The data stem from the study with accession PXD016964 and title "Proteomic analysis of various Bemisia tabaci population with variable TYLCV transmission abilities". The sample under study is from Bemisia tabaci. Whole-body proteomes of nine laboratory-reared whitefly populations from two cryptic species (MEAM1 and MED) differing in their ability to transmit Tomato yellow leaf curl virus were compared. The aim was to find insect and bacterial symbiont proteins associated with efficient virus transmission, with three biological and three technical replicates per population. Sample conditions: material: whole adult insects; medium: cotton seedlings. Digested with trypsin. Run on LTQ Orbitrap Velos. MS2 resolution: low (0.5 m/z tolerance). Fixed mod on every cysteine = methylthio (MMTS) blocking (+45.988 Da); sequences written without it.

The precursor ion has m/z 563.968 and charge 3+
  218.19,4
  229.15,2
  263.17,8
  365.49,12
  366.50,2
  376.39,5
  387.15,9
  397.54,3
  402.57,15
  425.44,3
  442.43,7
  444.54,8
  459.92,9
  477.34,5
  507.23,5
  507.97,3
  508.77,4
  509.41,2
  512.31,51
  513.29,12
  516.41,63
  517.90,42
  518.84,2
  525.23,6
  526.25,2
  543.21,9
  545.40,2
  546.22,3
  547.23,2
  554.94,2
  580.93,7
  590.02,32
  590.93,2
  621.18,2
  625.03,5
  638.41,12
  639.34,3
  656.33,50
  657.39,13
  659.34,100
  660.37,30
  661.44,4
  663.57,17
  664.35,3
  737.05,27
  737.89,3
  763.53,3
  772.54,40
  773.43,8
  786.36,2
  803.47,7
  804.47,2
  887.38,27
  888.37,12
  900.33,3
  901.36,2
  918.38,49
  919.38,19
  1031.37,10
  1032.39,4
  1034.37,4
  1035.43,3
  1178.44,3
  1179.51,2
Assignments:
218.19	y(2)
512.31	y(4)
659.34	y(5)
387.15	y(6)²⁺
887.38	y(7)
1034.37	y(8)
517.90	y(8)²⁺
625.03	y(10)²⁺
543.21	b(5)
656.33	b(6)
803.47	b(7)
402.57	b(7)²⁺
918.38	b(8)
459.92	b(8)²⁺
1031.37	b(9)
516.41	b(9)²⁺
1178.44	b(10)
590.02	b(10)²⁺
663.57	b(11)²⁺
737.05	b(12)²⁺
525.23	b(5)-H2O
638.41	b(6)-H2O
772.54	y(6) or b(13)²⁺
513.29	y(4) 13C
657.39	b(6) 13C
660.37	y(5) 13C
804.47	b(7) 13C
888.37	y(7) 13C
919.38	b(8) 13C
1032.39	b(9) 13C
1179.51	b(10) 13C
Best match: QEAITLFDLFFFAK (near certain)
PTMs: none
Calculated mass: 1688.8814 Da
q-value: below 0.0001
Precursor neutral mass: 1688.882 Da